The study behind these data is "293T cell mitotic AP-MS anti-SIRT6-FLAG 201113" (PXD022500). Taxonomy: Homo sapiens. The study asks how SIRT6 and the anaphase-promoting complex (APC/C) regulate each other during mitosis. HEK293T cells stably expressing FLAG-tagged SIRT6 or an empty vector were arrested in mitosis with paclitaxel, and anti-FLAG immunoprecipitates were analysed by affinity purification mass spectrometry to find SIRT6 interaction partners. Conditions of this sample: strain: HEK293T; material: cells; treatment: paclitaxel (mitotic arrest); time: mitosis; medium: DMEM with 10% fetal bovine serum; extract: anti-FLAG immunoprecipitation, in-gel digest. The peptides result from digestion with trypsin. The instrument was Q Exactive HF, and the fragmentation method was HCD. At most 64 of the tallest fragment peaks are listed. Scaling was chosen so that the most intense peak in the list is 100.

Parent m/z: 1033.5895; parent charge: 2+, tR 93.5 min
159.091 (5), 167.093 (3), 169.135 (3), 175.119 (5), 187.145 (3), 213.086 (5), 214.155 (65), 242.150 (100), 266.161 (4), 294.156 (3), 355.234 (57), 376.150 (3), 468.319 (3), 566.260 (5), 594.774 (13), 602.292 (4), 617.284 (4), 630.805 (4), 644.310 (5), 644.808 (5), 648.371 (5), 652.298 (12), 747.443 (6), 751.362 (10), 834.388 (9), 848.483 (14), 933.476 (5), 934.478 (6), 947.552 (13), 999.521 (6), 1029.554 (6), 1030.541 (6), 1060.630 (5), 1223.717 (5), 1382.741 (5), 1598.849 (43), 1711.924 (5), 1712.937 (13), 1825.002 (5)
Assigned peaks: y6+ = 648.371; y7+ = 747.443; y8+ = 848.483; y9+ = 947.552; y10+ = 1060.630; y11+ = 1223.717; y14+ = 1598.849; y15+ = 1711.924; y16+ = 1825.002; b2+ = 242.150; b3+ = 355.234; b4+ = 468.319; a2+ = 214.155; internal PD = 213.086; internal PDY = 376.150; internal PDYYL = 652.298; internal PDYYLV = 751.362
Proposed sequence: [Carbamidomethyl]-ALLLPDYYLVTVMLSGIK
ID confidence: moderate, 70%
Could also be: none found
Neutral mass: 2065.164 Da